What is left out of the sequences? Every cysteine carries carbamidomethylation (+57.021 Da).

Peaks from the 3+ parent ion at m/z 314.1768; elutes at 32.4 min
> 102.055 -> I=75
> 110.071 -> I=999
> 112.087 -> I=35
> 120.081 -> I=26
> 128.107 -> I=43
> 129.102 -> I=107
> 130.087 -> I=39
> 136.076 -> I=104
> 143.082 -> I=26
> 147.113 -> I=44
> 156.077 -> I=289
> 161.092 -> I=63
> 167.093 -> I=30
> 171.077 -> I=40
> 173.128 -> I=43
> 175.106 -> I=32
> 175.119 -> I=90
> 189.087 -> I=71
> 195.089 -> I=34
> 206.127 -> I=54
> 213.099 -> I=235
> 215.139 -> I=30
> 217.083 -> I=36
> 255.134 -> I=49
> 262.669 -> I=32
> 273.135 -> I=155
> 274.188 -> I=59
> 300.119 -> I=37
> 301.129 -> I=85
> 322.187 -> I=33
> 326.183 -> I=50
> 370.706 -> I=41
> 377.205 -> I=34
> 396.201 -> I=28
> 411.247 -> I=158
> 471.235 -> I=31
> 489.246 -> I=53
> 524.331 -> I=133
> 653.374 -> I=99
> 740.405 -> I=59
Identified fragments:
immonium E	102.055
immonium H	110.071
immonium R-NH3	112.087
internal-TS-CO	161.092
internal-TS-H2O	171.077
a2	173.128
y1	175.119
internal-TS	189.087
y3(2+)	206.127
internal-SE	217.083
y4(2+)	262.669
y2	274.188
y6(2+)	370.706
y3	411.247
y4	524.331
y5	653.374
y6	740.405
ID: VTSEIHVR (confidence 90%)
Chemical formula: C40H69N13O13
Monoisotopic mass: 939.5138 Da
Precursor mass error: -5.5 ppm
Explained intensity: 57%
Bonds covered: 6 of 7
Species: Bombyx mori
Observed mass: 939.509 Da

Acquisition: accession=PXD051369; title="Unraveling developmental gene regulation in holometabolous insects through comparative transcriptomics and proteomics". The sample was sourced from Bombyx mori. Digestion was done with trypsin. Fragmentation was carried out by HCD, with Orbitrap Exploris 480 as the instrument.